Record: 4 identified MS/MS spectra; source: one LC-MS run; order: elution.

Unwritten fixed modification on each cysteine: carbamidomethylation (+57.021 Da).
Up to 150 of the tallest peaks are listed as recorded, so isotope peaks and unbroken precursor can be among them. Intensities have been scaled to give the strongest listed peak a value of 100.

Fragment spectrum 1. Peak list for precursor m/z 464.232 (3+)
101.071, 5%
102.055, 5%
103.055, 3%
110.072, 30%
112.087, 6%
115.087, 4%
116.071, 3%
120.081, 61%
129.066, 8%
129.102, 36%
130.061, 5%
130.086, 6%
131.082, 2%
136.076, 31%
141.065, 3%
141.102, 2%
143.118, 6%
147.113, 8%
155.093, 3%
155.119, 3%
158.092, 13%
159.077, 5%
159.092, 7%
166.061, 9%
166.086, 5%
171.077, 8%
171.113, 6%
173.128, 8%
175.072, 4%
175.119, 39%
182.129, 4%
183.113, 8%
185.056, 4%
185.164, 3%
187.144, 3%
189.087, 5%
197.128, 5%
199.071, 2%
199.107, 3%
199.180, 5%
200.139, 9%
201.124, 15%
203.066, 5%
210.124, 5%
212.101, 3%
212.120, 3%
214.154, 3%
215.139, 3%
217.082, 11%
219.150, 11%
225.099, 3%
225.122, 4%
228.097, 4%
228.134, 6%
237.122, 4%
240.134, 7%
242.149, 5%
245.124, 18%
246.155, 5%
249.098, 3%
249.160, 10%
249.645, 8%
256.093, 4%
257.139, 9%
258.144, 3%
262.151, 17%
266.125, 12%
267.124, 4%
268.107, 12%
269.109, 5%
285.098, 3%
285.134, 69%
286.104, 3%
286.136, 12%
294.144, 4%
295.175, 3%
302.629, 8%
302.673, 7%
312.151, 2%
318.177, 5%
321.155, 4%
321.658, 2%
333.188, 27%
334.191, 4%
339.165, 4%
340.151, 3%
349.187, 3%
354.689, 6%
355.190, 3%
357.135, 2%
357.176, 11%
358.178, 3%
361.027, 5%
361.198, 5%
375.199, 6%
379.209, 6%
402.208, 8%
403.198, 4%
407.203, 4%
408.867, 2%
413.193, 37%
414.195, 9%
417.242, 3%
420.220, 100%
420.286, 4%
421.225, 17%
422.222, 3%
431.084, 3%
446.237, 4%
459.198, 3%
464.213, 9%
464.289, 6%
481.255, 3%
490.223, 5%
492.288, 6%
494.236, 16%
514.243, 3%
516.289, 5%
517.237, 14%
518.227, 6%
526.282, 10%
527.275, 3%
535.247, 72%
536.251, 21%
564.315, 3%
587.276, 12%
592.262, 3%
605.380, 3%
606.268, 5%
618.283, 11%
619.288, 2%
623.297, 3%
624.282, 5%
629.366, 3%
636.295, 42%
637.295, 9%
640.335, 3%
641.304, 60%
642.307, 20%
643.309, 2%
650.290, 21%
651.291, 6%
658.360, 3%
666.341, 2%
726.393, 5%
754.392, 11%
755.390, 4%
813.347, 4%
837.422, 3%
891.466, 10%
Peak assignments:
* 175.119 = y(1) +R
* 262.151 = y(2) +S
* 333.188 = y(3) +A
* 420.220 = y(4) +S
* 535.247 = y(5) +D
* 636.295 = y(6) +T
* 285.134 = b(2) +FH
* 413.193 = b(3) +Q
* 526.282 = b(4) +L
* 641.304 = b(5) +D
* 321.155 = b(5)(2+)
* 754.392 = b(6) +I
* 158.092 = y(1)-NH3
* 245.124 = y(2)-NH3
* 402.208 = y(4)-H2O
* 403.198 = y(4)-NH3
* 517.237 = y(5)-H2O
* 618.283 = y(6)-H2O
* 267.124 = b(2)-H2O
* 623.297 = b(5)-H2O
* 624.282 = b(5)-NH3
* 312.151 = b(5)-H2O(2+)
* 837.422 = b(7)-H2O
* 257.139 = a(2)
* 726.393 = a(6)
* 131.082 = internal SA-CO
* 141.065 = internal SA-H2O
* 159.077 = internal SA
* 175.072 = internal DS-CO
* 185.056 = internal DS-H2O
* 187.144 = internal IT-CO
* 189.087 = internal TD-CO
* 197.128 = internal IT-H2O
* 199.071 = internal TD-H2O
* 203.066 = internal DS
* 214.154 = internal QL-CO
* 215.139 = internal IT
* 217.082 = internal TD
* 242.149 = internal QL
* 266.125 = internal HQ
* 357.176 = internal QLD
* 379.209 = internal HQL
* 494.236 = internal HQLD
* 101.071 = imm Q
* 110.072 = imm H
* 112.087 = imm R-NH3
* 120.081 = imm F
* 258.144 = a(2) M+1
* 286.136 = b(2) M+1
* 321.658 = b(5)(2+) M+1
* 334.191 = y(3) M+1
* 358.178 = internal QLD M+1
* 414.195 = b(3) M+1
* 421.225 = y(4) M+1
* 536.251 = y(5) M+1
* 619.288 = y(6)-H2O M+1
* 637.295 = y(6) M+1
* 642.307 = b(5) M+1
* 643.309 = b(5) M+2
* 755.390 = b(6) M+1
Proposed peptides:
#1 FHQLDITDSASR picked at isotope +1 | 99%
Intensity explained: 63%
Order not fixed by the main ion series: F1-H2

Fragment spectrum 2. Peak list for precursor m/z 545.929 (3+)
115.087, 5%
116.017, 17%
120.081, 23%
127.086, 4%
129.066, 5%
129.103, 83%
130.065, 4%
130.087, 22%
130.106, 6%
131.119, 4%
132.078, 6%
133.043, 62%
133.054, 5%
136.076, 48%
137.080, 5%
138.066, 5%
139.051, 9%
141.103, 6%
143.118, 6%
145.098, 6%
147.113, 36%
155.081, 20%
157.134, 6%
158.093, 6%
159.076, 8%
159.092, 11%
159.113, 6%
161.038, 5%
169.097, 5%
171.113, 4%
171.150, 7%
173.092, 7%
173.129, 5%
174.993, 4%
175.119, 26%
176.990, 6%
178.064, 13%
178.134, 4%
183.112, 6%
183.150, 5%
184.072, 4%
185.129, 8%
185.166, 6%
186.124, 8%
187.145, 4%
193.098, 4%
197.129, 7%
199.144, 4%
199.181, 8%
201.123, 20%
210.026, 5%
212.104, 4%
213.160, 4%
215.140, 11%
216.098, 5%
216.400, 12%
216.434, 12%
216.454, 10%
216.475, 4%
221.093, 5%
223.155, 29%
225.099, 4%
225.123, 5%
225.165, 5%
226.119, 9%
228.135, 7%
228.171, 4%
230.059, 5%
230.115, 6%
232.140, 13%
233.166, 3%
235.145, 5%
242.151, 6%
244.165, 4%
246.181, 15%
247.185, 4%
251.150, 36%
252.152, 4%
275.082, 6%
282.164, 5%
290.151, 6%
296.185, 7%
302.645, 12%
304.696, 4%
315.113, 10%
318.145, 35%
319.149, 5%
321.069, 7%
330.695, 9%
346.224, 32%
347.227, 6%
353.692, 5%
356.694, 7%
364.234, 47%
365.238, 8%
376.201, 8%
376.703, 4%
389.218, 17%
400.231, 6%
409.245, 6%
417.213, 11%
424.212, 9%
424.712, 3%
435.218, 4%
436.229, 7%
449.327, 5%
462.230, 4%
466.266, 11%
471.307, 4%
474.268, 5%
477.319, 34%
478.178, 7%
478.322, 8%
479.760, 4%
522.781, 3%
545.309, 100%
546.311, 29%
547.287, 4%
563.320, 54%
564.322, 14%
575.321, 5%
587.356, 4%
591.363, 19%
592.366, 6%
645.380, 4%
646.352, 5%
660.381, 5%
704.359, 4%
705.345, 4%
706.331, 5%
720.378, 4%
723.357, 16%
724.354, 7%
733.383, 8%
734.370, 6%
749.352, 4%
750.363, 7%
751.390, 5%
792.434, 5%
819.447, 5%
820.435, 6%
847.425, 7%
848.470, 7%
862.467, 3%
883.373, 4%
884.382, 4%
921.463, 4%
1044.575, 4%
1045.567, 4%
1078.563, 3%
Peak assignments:
* 147.113 = y(1) +K
* 246.181 = y(2) +V
* 409.245 = y(3) +Y
* 466.266 = y(4) +G
* 563.320 = y(5) +P
* 282.164 = y(5)(2+)
* 723.357 = y(6) +C
* 883.373 = y(7) +C
* 251.150 = b(2) +HI
* 364.234 = b(3) +L
* 477.319 = b(4) +I
* 591.363 = b(5) +N
* 296.185 = b(5)(2+)
* 751.390 = b(6) +C
* 376.201 = b(6)(2+)
* 129.103 = y(1)-H2O
* 130.087 = y(1)-NH3
* 228.171 = y(2)-H2O
* 225.123 = y(4)-NH3(2+)
* 346.224 = b(3)-H2O
* 733.383 = b(6)-H2O
* 734.370 = b(6)-NH3
* 223.155 = a(2)
* 449.327 = a(4)
* 315.113 = internal CPG
* 318.145 = internal PGY
* 417.213 = internal PGYV
* 478.178 = internal CPGY
* 133.043 = imm C(cam)
* 136.076 = imm Y
* 130.106 = y(1)-H2O M+1
* 137.080 = imm Y M+1
* 247.185 = y(2) M+1
* 252.152 = b(2) M+1
* 319.149 = internal PGY M+1
* 347.227 = b(3)-H2O M+1
* 365.238 = b(3) M+1
* 376.703 = b(6)(2+) M+1
* 478.322 = b(4) M+1
* 564.322 = y(5) M+1
* 592.366 = b(5) M+1
* 724.354 = y(6) M+1
* 884.382 = y(7) M+1
Proposed peptides:
#1 HILINCCCPGYVK picked at isotope +2 | 99%
Intensity explained: 48%
Order not fixed by the main ion series: H1-I2

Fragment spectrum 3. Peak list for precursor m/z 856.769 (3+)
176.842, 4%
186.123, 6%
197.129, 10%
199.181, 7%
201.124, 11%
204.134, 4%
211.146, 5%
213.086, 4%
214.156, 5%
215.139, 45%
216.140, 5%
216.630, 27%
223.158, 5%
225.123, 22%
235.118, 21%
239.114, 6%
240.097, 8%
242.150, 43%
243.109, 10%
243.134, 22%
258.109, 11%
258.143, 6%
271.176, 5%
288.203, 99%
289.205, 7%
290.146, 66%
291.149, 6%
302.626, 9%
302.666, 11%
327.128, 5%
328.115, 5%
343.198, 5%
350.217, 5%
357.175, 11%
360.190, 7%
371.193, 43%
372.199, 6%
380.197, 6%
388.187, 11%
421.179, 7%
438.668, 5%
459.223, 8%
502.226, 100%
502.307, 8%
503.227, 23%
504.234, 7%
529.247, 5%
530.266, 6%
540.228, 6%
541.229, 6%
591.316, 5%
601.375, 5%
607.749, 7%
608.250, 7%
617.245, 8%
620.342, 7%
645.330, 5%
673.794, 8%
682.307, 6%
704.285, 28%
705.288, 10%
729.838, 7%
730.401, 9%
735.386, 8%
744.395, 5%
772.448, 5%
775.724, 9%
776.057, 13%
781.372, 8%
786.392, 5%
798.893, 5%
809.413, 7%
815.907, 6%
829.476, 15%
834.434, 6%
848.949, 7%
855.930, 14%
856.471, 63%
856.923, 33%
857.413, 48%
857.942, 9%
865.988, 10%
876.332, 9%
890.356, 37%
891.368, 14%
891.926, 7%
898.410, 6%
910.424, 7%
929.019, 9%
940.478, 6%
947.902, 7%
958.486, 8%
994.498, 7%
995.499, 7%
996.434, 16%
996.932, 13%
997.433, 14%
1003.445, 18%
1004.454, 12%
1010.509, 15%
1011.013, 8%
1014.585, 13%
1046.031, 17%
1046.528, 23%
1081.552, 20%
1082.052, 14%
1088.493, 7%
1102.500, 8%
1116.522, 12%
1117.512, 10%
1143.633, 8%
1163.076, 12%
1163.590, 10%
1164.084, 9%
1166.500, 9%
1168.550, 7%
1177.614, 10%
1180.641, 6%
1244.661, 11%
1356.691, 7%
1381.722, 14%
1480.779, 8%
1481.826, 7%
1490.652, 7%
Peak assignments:
* 288.203 = y(2) +LR
* 502.307 = y(4) +VD
* 601.375 = y(5) +V
* 730.401 = y(6) +E
* 829.476 = y(7) +V
* 1014.585 = y(9) +GK
* 1143.633 = y(10) +E
* 1244.661 = y(11) +T
* 1381.722 = y(12) +H
* 1480.779 = y(13) +V
* 865.988 = y(15)(2+) +HI
* 1010.509 = y(17)(2+) +CE
* 1046.031 = y(18)(2+) +A
* 1081.552 = y(19)(2+) +A
* 1163.076 = y(20)(2+) +Y
* 775.724 = y(20)(3+)
* 243.134 = b(2) +EL
* 271.176 = y(2)-NH3
* 225.123 = b(2)-H2O
* 388.187 = b(3)-H2O
* 459.223 = b(4)-H2O
* 530.266 = b(5)-H2O
* 1168.550 = b(10)-H2O
* 910.424 = b(16)-H2O(2+)
* 215.139 = a(2)
* 350.217 = internal HIV
* 216.140 = a(2) M+1
* 289.205 = y(2) M+1
* 776.057 = y(20)(3+) M+1
* 1011.013 = y(17)(2+) M+1
* 1046.528 = y(18)(2+) M+1
* 1082.052 = y(19)(2+) M+1
Proposed peptides:
#1 ELYAACEHIVHTEGKVEVVDLR picked at isotope +1 | 99%
Intensity explained: 30%
Order not fixed by the main ion series: E1-L2, C6-E7, H8-I9, G14-K15, V19-D20, L21-R22

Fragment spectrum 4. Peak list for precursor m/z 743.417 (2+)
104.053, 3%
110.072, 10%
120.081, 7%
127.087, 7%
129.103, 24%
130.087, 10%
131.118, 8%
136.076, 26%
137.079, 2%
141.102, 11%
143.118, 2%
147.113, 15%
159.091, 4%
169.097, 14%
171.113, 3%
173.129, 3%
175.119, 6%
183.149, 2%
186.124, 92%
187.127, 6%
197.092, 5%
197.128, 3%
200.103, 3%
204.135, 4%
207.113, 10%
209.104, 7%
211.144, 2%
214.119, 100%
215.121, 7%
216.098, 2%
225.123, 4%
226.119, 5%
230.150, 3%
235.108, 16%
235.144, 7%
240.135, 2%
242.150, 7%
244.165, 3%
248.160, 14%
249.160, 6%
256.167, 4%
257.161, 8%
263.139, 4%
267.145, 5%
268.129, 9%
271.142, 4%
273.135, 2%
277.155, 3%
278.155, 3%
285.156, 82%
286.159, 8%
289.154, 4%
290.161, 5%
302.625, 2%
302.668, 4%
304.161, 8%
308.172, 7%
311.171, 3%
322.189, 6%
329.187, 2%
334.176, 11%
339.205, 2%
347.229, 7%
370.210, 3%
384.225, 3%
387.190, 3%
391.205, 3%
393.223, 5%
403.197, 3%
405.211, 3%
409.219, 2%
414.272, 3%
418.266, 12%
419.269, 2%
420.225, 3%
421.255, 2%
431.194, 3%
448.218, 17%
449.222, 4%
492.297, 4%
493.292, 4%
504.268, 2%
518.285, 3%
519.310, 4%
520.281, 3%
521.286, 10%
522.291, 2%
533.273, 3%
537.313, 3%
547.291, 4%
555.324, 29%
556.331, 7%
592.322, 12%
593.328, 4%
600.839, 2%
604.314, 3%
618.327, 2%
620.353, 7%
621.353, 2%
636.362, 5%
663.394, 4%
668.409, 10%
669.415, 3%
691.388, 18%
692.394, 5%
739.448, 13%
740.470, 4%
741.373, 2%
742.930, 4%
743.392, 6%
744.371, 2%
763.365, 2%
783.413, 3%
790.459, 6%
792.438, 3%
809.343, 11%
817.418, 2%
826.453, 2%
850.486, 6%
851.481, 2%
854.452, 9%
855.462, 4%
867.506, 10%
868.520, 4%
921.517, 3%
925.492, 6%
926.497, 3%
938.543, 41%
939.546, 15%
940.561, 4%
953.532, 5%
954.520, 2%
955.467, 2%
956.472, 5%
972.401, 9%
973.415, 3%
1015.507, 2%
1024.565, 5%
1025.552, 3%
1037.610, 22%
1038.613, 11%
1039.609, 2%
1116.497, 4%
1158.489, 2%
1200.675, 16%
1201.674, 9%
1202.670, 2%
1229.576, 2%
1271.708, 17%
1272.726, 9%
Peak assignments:
* 147.113 = y(1) +K
* 248.160 = y(2) +T
* 347.229 = y(3) +V
* 418.266 = y(4) +A
* 555.324 = y(5) +H
* 668.409 = y(6) +I
* 739.448 = y(7) +A
* 867.506 = y(8) +Q
* 938.543 = y(9) +A
* 1037.610 = y(10) +V
* 519.310 = y(10)(2+)
* 1200.675 = y(11) +Y
* 600.839 = y(11)(2+)
* 1271.708 = y(12) +A
* 636.362 = y(12)(2+)
* 214.119 = b(2) +NV
* 285.156 = b(3) +A
* 448.218 = b(4) +Y
* 547.291 = b(5) +V
* 618.327 = b(6) +A
* 817.418 = b(8) +QA
* 129.103 = y(1)-H2O
* 130.087 = y(1)-NH3
* 230.150 = y(2)-H2O
* 537.313 = y(5)-H2O
* 850.486 = y(8)-NH3
* 921.517 = y(9)-NH3
* 592.322 = y(11)-NH3(2+)
* 197.092 = b(2)-NH3
* 267.145 = b(3)-H2O
* 268.129 = b(3)-NH3
* 431.194 = b(4)-NH3
* 186.124 = a(2)
* 257.161 = a(3)
* 420.225 = a(4)
* 143.118 = internal VA-CO
* 171.113 = internal VA
* 200.103 = internal AQ
* 207.113 = internal AY-CO
* 209.104 = internal HA
* 235.108 = internal AY
* 235.144 = internal YV-CO
* 263.139 = internal YV
* 271.142 = internal AQA
* 308.172 = internal HAV
* 322.189 = internal AIH
* 334.176 = internal VAY
* 370.210 = internal VAQA
* 384.225 = internal AQAI
* 393.223 = internal AIHA
* 405.211 = internal AYVA
* 409.219 = internal HAVT
* 421.255 = internal IHAV
* 110.072 = imm H
* 136.076 = imm Y
* 137.079 = imm Y M+1
* 187.127 = a(2) M+1
* 215.121 = b(2) M+1
* 286.159 = b(3) M+1
* 419.269 = y(4) M+1
* 449.222 = b(4) M+1
* 556.331 = y(5) M+1
* 669.415 = y(6) M+1
* 939.546 = y(9) M+1
* 1038.613 = y(10) M+1
* 1039.609 = y(10) M+2
* 1201.674 = y(11) M+1
* 1202.670 = y(11) M+2
Proposed peptides:
#1 NVAYVAQAIHAVTK picked at isotope +1 | 99%
Intensity explained: 69%
Order not fixed by the main ion series: N1-V2

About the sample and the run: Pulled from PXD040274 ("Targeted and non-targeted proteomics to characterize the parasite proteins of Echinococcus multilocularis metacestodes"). The sample is from Echinococcus multilocularis. Conditions of this sample: material: metacestode vesicle tissue; method: nanoLC C18, Q Exactive, data-dependent label-free. Cleavage enzyme: trypsin. Which fragmentation method? HCD.